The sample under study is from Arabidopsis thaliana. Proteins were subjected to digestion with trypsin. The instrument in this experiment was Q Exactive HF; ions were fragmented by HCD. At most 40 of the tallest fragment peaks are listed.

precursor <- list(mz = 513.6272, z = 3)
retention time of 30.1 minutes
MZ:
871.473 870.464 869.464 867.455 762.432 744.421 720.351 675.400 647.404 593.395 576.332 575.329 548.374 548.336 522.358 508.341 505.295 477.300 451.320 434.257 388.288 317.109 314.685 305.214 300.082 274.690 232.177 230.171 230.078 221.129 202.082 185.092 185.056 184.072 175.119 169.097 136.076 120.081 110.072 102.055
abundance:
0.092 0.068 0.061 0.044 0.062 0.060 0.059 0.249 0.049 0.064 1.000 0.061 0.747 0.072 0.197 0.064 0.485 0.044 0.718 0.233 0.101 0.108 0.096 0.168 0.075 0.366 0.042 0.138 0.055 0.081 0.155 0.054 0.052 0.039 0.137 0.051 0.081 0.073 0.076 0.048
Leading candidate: (tmtpro)-EAAVSNDPK(tmtpro)
Match probability: 0.99
Calculated mass: 1537.8597 Da
Precursor mass error: +0.0 ppm
Explained intensity: 72%
Backbone bonds with an ion: 7 of 8
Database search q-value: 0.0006
Order not shown by the fragments: N6-D7
Fragment ions: [(102.055, "immonium E"), (184.072, "internal-SN-H2O"), (202.082, "internal-SN"), (230.078, "internal-ND"), (274.690, "y2(2+)"), (305.214, "whole tag"), (317.109, "internal-SND"), (434.257, "b1"), (451.320, "y1"), (477.300, "a2"), (505.295, "b2"), (548.336, "a3"), (548.374, "y2"), (576.332, "b3"), (647.404, "a4"), (675.400, "b4"), (744.421, "b5-H2O"), (762.432, "b5")]